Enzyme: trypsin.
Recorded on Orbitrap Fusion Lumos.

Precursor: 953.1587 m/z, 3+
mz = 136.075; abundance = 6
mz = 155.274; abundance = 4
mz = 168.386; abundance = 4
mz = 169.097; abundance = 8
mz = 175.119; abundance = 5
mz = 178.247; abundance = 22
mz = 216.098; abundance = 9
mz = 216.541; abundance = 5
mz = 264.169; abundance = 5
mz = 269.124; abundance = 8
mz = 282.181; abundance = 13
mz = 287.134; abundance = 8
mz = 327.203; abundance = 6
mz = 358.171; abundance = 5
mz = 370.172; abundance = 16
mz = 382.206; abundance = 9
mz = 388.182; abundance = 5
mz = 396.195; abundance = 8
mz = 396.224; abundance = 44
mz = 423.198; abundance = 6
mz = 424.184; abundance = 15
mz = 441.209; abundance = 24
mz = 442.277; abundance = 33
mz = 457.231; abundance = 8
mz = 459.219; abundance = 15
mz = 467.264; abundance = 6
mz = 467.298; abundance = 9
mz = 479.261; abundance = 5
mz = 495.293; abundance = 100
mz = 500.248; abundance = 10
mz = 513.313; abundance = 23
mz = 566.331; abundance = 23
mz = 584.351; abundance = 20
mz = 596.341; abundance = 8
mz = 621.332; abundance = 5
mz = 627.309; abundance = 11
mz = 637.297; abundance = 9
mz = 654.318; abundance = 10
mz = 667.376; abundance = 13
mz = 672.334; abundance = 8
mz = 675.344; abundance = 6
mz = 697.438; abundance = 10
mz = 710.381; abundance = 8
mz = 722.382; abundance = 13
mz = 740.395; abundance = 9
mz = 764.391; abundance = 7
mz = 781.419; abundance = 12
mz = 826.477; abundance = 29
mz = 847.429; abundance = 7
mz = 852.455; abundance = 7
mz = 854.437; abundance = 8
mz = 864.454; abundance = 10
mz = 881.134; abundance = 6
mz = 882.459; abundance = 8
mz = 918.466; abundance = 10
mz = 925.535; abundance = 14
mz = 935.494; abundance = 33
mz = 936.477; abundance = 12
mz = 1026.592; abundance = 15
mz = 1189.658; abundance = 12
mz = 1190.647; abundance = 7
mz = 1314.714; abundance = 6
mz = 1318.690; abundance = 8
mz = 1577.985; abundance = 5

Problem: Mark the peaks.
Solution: 136.075 Y immonium, 169.097 internal AP, 175.119 y(1), 216.098 b(2), 269.124 b(3)-H2O, 282.181 internal PAI, 287.134 b(3), 327.203 internal INV, 358.171 internal NATA, 370.172 b(4)-H2O, 388.182 b(4), 396.224 internal PAIN, 441.209 b(5)-H2O, 442.277 y(4), 459.219 b(5), 495.293 internal PAINV, 513.313 y(5), 584.351 y(6), 627.309 b(7), 697.438 y(7), 710.381 y(13)^2, 722.382 b(8)-H2O, 740.395 b(8), 826.477 y(8), 854.437 b(9), 935.494 b(10)-H2O, 936.477 b(10)-NH3, 1026.592 y(10), 1189.658 y(11), 1318.690 y(12)

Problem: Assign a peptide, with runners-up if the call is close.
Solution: TNATAPAINVLENETEYTVELAAPGLR [99%]

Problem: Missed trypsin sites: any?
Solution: No.

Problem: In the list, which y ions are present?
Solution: y1, y4, y5, y6, y7, y8, y10, y11, y12 and y13.

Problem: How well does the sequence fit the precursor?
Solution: The computed m/z is 953.1574; the error is therefore +1.3 ppm.

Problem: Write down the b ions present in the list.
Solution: b2, b3, b4, b5, b7, b8 and b9.